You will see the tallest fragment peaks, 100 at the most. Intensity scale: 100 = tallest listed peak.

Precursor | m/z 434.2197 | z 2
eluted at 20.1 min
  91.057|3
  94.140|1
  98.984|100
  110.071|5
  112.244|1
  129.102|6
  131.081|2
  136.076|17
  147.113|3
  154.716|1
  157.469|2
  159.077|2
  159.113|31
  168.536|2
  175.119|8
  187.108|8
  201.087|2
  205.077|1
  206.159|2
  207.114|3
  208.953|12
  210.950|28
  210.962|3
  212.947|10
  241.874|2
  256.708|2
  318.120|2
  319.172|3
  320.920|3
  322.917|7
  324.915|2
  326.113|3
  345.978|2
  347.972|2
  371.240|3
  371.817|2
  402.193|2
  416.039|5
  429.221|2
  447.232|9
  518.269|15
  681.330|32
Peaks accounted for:
imm Y	136.076
a2	159.113
y1	175.119
b2	187.108
y3	319.172
y4-H2O	429.221
y4	447.232
y5	518.269
y6	681.330
Hits:
- SVYAQSGR (confident)
Chemical formula: C36H58N12O13
Theoretical neutral mass: 866.4246 Da
Error: +0.2 ppm
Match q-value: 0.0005
Protein's organism: Entamoeba histolytica
Residues whose order the peaks leave open: S1-V2, S6-G7

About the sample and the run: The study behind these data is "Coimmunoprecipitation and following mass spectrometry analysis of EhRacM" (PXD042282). This sample is of Entamoeba histolytica HM-1:IMSS origin. Conditions of this sample: strain: HM-1:IMSS; material: trophozoites; genotype: empty vector (pEhEx-HA mock); treatment: DSP crosslinking; medium: BIS medium; extract: anti-HA co-immunoprecipitation eluate. Digest: trypsin. Source instrument: Orbitrap Fusion Lumos.